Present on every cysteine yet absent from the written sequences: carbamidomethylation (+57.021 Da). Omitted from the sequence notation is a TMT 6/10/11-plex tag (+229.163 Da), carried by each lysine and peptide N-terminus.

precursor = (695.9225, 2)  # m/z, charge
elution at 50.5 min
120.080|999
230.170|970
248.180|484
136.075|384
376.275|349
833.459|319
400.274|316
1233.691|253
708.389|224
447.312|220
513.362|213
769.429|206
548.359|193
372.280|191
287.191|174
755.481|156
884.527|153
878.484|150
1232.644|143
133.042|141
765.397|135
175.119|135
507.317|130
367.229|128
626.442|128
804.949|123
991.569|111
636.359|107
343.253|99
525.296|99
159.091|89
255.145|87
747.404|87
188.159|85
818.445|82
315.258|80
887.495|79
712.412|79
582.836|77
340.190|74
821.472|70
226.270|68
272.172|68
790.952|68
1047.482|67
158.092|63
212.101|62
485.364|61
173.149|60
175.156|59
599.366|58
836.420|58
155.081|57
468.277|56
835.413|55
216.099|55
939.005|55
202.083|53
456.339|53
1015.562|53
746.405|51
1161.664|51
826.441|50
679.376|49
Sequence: GIILEEMK 0.99
Modifications: only the fixed ones
Precursor mass error: -0.2 ppm
Matched intensity: 35%
Bonds covered: 7 of 7
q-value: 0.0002
From protein: Chromodomain-helicase-DNA-binding protein 9 (CHD9, Q3L8U1)
Organism: Homo sapiens
Observed mass: 1389.830 Da
Residues the ladder does not order: none
Matched peaks:
230.170  intact tag
287.191  b1
372.280  a2
376.275  y1
400.274  b2
485.364  a3
507.317  y2
513.362  b3
626.442  b4
636.359  y3
755.481  b5
765.397  y4
878.484  y5
884.527  b6
991.569  y6
1015.562  b7

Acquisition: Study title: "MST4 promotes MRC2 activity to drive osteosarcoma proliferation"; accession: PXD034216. The sample derives from Homo sapiens. Sample details: strain: SaOS-2; material: osteosarcoma cells; tmt mix: MST4 overexpression and empty vector control, three replicates each. The sample was digested using trypsin. Data were collected with HCD fragmentation on Orbitrap Fusion.